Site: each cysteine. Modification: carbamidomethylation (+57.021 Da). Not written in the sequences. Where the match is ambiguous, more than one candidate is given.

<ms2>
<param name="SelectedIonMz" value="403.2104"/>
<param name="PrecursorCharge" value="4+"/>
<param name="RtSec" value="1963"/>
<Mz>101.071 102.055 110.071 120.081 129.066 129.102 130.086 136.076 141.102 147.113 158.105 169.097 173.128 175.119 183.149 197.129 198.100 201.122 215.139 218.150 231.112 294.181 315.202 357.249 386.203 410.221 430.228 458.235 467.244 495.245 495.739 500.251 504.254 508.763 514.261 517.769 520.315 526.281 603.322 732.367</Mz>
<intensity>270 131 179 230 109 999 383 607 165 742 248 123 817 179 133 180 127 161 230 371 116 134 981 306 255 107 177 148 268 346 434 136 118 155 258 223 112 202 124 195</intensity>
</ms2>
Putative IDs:
1. EIKELHSNTQDPAK: 90%
Modified residues: none | Formula: C68H112N20O25 | Matched intensity: 49% | Cleavages seen: 4 of 13 | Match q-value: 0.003 | From protein: Sucrase-isomaltase, intestinal (Mgam, A0A571BF69)
Identified fragments: 129.10 -> y1-H2O, 315.20 -> y3, 147.11 -> y1, 130.09 -> y1-NH3, 218.15 -> y2, 101.07 -> Imm-Q, 467.24 -> b8-H2O(2+), 158.11 -> y3(2+), 215.14 -> a2, 517.77 -> b9-H2O(2+), 110.07 -> Imm-H, 430.23 -> y4, 201.12 -> y2-NH3, 102.06 -> a1, 410.22 -> b7-H2O(2+)

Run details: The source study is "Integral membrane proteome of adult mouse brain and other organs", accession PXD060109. This one is from Mus musculus. Sample conditions: genotype: wild type; material: intestine; extract: integral membrane fraction (carbonate-extracted); time: adult. enzyme=trypsin.